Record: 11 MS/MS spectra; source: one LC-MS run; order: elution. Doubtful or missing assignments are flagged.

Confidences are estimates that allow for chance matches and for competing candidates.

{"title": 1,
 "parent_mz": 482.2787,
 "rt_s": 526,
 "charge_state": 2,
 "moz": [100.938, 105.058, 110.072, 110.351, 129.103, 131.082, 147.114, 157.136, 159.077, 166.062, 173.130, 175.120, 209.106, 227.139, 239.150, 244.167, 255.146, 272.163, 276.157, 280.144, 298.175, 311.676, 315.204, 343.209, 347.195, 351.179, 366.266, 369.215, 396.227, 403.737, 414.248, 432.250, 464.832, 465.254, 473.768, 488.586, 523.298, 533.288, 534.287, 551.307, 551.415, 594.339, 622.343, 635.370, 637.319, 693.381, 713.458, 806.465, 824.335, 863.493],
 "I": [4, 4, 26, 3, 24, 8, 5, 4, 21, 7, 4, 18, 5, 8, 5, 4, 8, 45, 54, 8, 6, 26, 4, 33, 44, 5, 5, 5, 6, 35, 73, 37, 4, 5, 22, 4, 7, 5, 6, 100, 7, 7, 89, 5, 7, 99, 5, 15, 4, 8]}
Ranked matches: no peptide assigned

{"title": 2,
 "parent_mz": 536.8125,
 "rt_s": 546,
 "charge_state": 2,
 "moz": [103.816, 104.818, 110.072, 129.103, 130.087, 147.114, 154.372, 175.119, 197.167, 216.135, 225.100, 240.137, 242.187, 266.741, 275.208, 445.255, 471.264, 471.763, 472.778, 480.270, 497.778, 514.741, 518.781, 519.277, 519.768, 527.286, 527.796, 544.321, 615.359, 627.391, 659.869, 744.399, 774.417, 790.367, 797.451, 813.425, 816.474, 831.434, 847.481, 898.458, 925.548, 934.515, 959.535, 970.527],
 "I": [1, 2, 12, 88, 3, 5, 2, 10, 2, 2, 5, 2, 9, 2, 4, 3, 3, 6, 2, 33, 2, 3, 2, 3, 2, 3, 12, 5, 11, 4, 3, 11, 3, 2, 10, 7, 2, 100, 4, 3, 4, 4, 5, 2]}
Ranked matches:
1. IKSEAVNGVR | 99%
PTMs: none | Intensity explained: 49% | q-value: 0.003
Annotation:
y1	175.119
internal-KS	216.135
b2	242.187
y4	445.255
y9-H2O++	471.264
y9++	480.270
y5	544.321
y6	615.359
y7	744.399
y8-H2O	813.425
y8	831.434
y9	959.535

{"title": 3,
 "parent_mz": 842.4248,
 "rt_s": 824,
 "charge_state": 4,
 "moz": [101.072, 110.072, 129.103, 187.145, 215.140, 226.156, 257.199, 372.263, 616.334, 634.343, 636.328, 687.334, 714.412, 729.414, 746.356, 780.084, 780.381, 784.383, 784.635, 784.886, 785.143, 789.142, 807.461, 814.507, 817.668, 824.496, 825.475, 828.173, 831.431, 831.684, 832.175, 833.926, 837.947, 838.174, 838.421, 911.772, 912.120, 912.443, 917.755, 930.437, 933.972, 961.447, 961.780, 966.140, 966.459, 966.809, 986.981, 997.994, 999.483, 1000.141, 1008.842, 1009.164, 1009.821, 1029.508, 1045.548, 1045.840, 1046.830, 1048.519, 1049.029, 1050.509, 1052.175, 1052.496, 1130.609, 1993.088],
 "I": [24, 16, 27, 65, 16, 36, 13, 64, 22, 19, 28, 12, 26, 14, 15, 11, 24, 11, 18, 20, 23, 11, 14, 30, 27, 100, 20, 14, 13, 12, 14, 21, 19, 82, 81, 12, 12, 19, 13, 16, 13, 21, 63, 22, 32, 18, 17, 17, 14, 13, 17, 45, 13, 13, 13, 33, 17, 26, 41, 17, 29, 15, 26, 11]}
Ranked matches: no reliable match

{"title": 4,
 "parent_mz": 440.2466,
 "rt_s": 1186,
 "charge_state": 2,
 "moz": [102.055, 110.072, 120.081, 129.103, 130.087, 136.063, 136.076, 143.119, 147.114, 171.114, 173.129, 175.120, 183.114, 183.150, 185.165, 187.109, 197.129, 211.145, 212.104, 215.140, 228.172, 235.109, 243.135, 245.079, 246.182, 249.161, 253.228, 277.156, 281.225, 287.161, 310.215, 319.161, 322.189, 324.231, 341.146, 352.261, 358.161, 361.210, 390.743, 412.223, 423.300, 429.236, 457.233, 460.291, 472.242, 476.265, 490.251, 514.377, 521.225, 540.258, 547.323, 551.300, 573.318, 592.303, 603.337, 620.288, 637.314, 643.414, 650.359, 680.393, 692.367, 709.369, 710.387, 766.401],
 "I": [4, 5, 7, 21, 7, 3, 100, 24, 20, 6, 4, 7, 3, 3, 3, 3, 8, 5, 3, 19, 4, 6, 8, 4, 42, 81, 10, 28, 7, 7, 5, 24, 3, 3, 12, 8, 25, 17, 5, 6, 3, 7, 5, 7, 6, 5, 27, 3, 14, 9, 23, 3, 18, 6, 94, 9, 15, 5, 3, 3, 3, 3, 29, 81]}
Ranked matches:
1. IYIEDVK | 95%
PTMs: none | Intensity explained: 64% | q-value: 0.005
Annotation:
immonium E	102.055
y1-H2O	129.103
y1-NH3	130.087
immonium Y	136.076
y1	147.114
internal-IE-CO	215.140
y2-H2O	228.172
internal-IE	243.135
internal-ED	245.079
y2	246.182
a2	249.161
b2	277.156
internal-IED	358.161
y3	361.210
internal-IEDV	457.233
y4-H2O	472.242
y4	490.251
internal-YIED	521.225
y5	603.337
y6	766.401

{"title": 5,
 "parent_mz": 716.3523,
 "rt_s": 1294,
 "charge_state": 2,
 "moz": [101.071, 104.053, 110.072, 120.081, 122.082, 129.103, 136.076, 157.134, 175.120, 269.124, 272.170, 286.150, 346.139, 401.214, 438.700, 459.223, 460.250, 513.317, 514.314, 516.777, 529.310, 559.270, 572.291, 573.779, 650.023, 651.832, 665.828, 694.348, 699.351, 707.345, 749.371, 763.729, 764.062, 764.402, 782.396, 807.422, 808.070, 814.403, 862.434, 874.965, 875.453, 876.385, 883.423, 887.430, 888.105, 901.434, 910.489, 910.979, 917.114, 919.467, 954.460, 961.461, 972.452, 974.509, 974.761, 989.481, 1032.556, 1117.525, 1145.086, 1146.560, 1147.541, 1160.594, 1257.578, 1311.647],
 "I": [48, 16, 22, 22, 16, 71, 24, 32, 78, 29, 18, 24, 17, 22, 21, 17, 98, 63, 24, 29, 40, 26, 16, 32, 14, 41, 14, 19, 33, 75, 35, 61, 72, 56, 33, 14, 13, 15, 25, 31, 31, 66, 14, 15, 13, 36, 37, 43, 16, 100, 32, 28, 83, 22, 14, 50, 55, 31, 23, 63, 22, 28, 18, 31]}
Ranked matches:
1. ERPMETLDLGDR | 55%
Annotation:
immonium M	104.053
y1	175.120
b2-NH3	269.124
b2	286.150
y4	460.250
y10++	573.779
y11++	651.832
prec-H2O++	707.345
y8-NH3	901.434
b8	972.452
y10	1146.560
b11	1257.578

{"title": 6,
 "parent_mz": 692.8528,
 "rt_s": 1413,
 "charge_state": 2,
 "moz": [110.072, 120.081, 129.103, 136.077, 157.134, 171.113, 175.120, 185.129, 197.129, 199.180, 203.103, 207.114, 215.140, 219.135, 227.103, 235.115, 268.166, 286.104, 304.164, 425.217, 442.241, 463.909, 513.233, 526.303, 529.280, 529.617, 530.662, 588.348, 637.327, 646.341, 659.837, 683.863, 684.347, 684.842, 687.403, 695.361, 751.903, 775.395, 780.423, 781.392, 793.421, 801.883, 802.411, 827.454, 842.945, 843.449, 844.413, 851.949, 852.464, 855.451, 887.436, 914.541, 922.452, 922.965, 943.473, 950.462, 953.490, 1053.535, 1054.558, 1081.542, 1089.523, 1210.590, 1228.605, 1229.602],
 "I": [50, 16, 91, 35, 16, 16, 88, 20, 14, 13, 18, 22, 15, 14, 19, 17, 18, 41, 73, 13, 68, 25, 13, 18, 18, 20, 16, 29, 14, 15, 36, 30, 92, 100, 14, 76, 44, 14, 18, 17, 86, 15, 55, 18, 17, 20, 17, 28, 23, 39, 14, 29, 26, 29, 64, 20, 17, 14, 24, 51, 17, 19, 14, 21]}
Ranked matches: no peptide assigned

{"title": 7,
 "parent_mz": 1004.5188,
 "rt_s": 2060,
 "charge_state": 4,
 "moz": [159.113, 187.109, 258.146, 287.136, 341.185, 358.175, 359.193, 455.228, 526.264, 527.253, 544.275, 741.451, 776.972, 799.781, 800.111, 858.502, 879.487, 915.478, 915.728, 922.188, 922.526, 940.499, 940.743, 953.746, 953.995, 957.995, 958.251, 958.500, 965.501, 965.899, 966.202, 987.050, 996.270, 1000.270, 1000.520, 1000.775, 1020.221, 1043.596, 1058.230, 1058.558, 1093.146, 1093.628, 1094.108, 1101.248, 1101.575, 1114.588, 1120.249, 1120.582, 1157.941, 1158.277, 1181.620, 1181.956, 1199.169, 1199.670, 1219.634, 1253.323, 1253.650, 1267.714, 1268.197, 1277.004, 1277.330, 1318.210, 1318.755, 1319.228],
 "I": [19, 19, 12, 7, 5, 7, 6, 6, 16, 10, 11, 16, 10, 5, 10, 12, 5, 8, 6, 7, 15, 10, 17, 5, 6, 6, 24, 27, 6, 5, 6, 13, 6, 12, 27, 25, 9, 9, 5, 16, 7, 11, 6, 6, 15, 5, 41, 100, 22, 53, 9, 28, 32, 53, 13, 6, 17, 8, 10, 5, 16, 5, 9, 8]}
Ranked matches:
1. SVATNALGEDYMKTHPDVLEQYAPYGLTK(ac)PIPANLR | 90%
PTMs: acetylation on K29 | Intensity explained: 83% | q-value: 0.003
Annotation:
a2	159.113
b2	187.109
b3	258.146
b4-H2O	341.185
internal-ATNA	358.175
b4	359.193
b5-H2O	455.228
b6-H2O	526.264
b6-NH3	527.253
b6	544.275
y13++	741.451
y21+++	799.781
y21+++ isotope	800.111
y15++	858.502
y16++	922.526
y34++++	957.995
y34++++ isotope	958.251
y34++++ 2nd isotope	958.500
y25+++	965.501
y17++	987.050
prec-NH3++++	1000.270
prec-NH3++++ isotope	1000.520
prec-NH3++++ 2nd isotope	1000.775
y18++	1043.596
y27+++	1058.230
y27+++ isotope	1058.558
y28+++	1101.248
y28+++ isotope	1101.575
y29+++	1120.249
y29+++ isotope	1120.582
y30+++	1157.941
y30+++ isotope	1158.277
y31+++	1181.620
y31+++ isotope	1181.956
y21++	1199.169
y21++ isotope	1199.670
y32+++	1219.634
y33+++	1253.323
y33+++ isotope	1253.650
y22++	1267.714
y34+++	1277.004
y34+++ isotope	1277.330
y23++	1318.210

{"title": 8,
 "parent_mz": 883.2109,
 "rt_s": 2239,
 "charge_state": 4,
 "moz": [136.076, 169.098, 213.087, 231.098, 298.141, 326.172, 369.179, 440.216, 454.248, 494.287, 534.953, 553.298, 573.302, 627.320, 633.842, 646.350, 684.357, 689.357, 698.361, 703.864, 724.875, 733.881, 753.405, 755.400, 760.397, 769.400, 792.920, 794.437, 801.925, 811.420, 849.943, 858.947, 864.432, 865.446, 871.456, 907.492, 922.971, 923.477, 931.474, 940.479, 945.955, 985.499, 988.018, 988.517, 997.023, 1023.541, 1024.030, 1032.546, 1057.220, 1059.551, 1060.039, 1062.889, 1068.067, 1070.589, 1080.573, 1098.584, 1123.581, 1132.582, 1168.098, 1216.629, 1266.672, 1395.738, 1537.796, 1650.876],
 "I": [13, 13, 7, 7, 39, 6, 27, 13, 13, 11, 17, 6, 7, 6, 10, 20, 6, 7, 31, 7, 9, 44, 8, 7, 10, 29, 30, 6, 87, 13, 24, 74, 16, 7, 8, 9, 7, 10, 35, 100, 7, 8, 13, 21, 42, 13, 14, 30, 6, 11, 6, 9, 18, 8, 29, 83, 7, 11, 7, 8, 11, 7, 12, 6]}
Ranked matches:
1. ETIDELRAGLPAEAALYNPVDVLGDGK(ac)ADRYR | 99%
PTMs: acetylation on K27 | Intensity explained: 92% | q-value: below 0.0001
Annotation:
immonium Y	136.076
internal-PA	169.098
b2-H2O	213.087
b2	231.098
internal-PAE	298.141
b3-H2O	326.172
internal-PAEA	369.179
internal-PAEAA	440.216
y7++	454.248
y3	494.287
y14+++	534.953
y16+++	627.320
b12++	633.842
y11++	646.350
b13-H2O++	689.357
b13++	698.361
y12++	703.864
b14-H2O++	724.875
b14++	733.881
y13++	753.405
y20+++	755.400
b15-H2O++	760.397
b15++	769.400
y14-H2O++	792.920
y14++	801.925
y22+++	811.420
y15-H2O++	849.943
y15++	858.947
y7	907.492
y16-H2O++	931.474
y16++	940.479
b9	985.499
y17-H2O++	988.018
y17-NH3++	988.517
y17++	997.023
y18-H2O++	1023.541
y18-NH3++	1024.030
y18++	1032.546
y19-NH3++	1059.551
y29+++	1062.889
y19++	1068.067
a10	1070.589
b10-H2O	1080.573
b10	1098.584
y20-H2O++	1123.581
y20++	1132.582
y21++	1168.098
y22++	1216.629
b12	1266.672
b13	1395.738
b15	1537.796
b16	1650.876

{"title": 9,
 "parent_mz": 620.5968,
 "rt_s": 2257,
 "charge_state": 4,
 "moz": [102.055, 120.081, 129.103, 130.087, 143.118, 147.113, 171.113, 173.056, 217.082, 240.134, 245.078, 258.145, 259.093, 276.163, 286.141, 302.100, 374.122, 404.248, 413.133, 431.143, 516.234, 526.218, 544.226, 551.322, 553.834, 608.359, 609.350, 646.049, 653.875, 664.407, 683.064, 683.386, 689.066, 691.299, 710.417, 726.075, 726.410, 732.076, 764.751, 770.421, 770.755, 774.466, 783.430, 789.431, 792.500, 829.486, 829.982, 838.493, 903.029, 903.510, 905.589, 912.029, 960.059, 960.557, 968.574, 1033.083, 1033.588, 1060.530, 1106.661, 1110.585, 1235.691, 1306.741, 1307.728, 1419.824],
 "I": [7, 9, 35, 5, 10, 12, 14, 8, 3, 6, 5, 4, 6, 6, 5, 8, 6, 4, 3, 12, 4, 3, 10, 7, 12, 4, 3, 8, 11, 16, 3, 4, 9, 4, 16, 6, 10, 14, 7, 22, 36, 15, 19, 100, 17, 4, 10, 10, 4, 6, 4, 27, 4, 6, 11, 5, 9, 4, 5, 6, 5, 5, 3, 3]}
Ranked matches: unknown

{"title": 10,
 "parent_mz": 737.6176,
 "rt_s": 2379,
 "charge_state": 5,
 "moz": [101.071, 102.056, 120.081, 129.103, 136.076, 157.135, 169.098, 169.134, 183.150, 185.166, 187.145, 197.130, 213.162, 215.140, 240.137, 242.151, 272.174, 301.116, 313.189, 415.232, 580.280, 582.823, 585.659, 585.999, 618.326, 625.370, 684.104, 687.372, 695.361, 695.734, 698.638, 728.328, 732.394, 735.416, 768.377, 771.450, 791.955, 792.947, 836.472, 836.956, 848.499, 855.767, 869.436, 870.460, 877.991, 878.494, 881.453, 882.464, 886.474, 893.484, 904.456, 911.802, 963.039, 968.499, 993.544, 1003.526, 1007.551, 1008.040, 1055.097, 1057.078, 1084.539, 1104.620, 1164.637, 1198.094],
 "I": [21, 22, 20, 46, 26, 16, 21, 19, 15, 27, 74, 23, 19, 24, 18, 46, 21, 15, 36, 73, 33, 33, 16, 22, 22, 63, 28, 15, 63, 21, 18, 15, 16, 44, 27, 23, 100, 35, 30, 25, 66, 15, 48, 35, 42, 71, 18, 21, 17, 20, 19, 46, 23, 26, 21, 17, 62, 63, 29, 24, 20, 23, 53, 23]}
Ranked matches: not identified

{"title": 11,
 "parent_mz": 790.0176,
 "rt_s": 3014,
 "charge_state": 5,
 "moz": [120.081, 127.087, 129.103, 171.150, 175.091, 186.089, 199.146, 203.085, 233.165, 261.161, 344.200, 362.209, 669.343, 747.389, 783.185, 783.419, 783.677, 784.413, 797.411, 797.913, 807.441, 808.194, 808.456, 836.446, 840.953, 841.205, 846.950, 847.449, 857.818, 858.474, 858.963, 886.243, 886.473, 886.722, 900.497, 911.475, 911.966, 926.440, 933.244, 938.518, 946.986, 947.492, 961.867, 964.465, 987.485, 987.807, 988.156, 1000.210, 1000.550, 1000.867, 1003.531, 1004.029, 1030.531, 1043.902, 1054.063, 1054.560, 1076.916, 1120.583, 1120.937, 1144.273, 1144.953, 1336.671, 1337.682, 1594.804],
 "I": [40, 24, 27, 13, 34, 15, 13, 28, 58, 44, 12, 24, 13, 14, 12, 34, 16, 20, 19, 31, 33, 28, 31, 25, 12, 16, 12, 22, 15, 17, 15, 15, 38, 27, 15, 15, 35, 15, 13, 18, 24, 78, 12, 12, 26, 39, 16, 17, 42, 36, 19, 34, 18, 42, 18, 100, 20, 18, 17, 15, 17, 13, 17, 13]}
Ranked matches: none found

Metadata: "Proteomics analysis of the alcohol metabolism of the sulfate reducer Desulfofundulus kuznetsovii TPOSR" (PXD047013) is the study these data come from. Sample organism: Desulfofundulus sp. TPOSR. Experimental condition: strain: TPOSR (DSM 110707); genome: GCF_011393055.1; material: cells; treatment: lactate (20 mM) as electron donor; time: mid-exponential phase. The peptides result from digestion with trypsin. Instrument and fragmentation method: Orbitrap Exploris 480, HCD.